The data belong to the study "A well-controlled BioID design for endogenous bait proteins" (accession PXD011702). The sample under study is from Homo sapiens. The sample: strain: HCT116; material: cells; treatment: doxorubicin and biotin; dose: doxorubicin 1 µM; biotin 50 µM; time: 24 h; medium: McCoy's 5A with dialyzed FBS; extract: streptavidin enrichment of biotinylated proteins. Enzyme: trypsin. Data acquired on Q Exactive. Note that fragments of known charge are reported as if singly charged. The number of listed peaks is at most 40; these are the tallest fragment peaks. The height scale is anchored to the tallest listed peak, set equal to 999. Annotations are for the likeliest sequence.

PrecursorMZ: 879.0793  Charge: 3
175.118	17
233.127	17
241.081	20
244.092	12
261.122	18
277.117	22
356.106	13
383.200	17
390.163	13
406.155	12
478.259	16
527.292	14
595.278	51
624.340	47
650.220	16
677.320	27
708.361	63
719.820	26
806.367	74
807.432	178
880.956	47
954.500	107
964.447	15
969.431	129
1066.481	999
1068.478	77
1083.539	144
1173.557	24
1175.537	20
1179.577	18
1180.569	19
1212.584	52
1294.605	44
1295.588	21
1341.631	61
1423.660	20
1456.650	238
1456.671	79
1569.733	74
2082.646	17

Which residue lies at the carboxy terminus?
It is arginine (R).

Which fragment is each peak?
y1+ 175.12; y5+ 677.32; y6+ 806.37; y7+ 969.43; y8+ 1066.48; y9+ 1179.58; y10+ 1294.61; b3+ 383.20; b5+ 595.28; b6+ 708.36; b7+ 807.43; b8+ 954.50; b9+ 1083.54; b10+ 1212.58; b11+ 1341.63; b12+ 1456.65; b13+ 1569.73; b12-H2O++ 719.82; int PY-CO 233.13; int PY 261.12; int FE 277.12; int PYE 390.16

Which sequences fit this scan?
PERPDLVFEEEDLPYEEEIMR
Estimated confidence: 99%

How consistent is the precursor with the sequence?
That is an error of 0.0 ppm, since the calculated m/z is 879.0793.